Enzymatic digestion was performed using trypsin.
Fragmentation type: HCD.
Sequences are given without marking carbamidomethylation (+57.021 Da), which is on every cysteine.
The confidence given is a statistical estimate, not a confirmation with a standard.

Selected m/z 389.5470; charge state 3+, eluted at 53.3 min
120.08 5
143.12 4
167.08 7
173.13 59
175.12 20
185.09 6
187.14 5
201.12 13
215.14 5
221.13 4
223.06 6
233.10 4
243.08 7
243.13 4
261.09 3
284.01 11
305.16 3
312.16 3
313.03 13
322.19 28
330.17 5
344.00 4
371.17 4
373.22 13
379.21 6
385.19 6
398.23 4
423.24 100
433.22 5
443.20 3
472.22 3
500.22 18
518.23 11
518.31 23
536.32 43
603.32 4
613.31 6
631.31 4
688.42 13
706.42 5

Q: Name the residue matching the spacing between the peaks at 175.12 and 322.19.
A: A gap of 147.07 fits phenylalanine (F), residue mass 147.07.

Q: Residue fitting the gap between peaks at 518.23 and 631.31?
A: Between the peaks lies a gap of 113.08, matching leucine or isoleucine (L/I), for which the residue mass is 113.08.

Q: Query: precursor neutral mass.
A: Result 1165.619 Da; calc: (m/z − 1.00728) × 3.

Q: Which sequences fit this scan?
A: SLEMGLLTFR, 0.99

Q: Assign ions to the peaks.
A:
120.08: Imm-F
173.13: a2+
175.12: y1+
187.14: LT-CO internal
201.12: b2+
215.14: LT internal
233.10: EM-CO internal
243.08: EM-H2O internal
243.13: LE internal
261.09: EM internal
305.16: y2-NH3+
312.16: b3-H2O+
322.19: y2+
330.17: b3+
423.24: y3+
443.20: b4-H2O+
500.22: b5-H2O+
518.23: b5+
518.31: y4-H2O+
536.32: y4+
603.32: a6+
613.31: b6-H2O+
631.31: b6+
688.42: y6-H2O+
706.42: y6+

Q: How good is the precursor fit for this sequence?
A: The calculated value is m/z 389.5461, and the resulting error is +2.3 ppm.

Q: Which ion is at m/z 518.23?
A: m/z 518.23, ion b5+, the first 5 residues (SLEMG), charge 1+.